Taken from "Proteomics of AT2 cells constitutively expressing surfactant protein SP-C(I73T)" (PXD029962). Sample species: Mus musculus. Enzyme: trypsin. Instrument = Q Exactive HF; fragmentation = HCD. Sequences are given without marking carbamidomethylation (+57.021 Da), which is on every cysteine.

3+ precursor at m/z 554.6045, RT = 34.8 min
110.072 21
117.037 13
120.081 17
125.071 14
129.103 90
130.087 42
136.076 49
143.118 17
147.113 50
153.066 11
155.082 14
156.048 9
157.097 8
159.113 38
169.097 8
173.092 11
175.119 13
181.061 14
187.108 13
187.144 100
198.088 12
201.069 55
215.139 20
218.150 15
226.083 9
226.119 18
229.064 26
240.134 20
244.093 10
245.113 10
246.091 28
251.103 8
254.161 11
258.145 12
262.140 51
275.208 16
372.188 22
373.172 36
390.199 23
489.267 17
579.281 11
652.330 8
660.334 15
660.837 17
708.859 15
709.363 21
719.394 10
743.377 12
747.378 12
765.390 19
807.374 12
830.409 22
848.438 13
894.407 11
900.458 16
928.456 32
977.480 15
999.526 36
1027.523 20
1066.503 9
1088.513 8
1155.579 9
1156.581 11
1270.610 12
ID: MNPPRPETSYVQDK [firm, 99%]
Modified residues: none
Molecular formula: C71H112N20O24S
Monoisotopic mass: 1660.7879 Da
Bond coverage: 8 of 13
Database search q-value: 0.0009
Annotation: 129.103 y1-H2O, 130.087 y1-NH3, 136.076 immonium Y, 147.113 y1, 229.064 b2-NH3, 245.113 y2-NH3, 246.091 b2, 262.140 y2, 372.188 y3-H2O, 373.172 y3-NH3, 390.199 y3, 489.267 y4, 652.330 y5, 660.334 y11++, 660.837 y11++ M+1, 708.859 y12++, 709.363 y12++ M+1, 1066.503 y9